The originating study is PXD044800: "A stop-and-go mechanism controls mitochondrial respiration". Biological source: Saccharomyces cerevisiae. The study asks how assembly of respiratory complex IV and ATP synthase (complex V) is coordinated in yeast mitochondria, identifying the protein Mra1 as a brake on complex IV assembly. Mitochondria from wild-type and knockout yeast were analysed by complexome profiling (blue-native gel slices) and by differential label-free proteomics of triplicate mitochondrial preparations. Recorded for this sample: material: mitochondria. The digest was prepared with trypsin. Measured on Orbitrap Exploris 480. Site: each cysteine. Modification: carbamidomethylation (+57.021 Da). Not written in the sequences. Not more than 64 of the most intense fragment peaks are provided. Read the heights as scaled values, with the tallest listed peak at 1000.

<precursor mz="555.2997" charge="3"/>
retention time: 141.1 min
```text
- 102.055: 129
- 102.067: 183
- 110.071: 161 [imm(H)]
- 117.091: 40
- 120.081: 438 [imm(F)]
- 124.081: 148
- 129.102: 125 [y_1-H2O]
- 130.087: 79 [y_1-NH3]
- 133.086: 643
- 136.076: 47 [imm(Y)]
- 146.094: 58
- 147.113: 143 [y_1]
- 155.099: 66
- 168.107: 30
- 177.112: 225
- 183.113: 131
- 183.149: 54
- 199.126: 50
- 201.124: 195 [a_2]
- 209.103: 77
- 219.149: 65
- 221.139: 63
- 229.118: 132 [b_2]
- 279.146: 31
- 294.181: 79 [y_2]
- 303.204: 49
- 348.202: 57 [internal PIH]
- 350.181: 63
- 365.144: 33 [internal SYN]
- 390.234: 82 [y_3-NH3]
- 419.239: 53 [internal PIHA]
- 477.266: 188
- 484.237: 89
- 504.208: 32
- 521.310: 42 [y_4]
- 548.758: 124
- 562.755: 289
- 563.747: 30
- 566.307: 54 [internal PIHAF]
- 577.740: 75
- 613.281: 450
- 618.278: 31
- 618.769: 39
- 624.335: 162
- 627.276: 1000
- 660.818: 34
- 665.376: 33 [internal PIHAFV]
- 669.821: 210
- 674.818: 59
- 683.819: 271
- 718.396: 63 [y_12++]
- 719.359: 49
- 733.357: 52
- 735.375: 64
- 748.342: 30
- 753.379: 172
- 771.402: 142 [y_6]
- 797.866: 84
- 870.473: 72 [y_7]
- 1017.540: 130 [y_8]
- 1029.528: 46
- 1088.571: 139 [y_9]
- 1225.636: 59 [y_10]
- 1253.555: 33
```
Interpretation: LDPIHAFVSYNLFK
Posterior probability: 99%
PTMs: none | Chemical formula: C81H118N18O20 | Theoretical neutral mass: 1662.8770 Da | Error: +0.2 ppm | Explained intensity: 29% | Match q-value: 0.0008 | Organism: Saccharomyces cerevisiae | Neutral mass: 1662.877 Da